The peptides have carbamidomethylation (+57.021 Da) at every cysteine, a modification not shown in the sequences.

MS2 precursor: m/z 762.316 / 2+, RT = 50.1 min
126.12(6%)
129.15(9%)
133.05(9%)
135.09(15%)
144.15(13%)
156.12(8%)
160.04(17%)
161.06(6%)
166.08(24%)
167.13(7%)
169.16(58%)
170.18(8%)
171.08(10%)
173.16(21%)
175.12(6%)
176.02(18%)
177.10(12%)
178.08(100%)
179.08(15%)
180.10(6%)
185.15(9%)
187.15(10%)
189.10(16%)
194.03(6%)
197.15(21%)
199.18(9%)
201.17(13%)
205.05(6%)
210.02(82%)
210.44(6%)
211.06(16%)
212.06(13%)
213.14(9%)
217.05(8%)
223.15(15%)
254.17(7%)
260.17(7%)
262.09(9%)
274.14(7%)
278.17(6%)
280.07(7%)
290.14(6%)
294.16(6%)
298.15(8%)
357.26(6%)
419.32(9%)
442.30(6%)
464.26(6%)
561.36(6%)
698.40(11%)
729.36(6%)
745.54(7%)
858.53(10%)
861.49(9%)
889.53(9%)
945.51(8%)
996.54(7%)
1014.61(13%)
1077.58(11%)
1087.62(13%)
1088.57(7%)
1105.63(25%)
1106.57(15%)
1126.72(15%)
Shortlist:
1) DTSTGVHCSCPVGF (90%)
Modified residues: only the fixed ones
Theoretical neutral mass: 1522.6181 Da
Explained intensity: 18%
Termini: one end was not made by the enzyme
Identified fragments:
y1 166.08
a2 189.10
b2-H2O 199.18
y2-H2O 205.05
b2 217.05
y2 223.15
y4 419.32
b7 698.40
b8 858.53
b9 945.51
b10 1105.63
b10 iso1 1106.57

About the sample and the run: Cleavage enzyme: trypsin. Ion dissociation was performed by HCD. Low-resolution MS/MS; allow 0.5 m/z on fragment masses.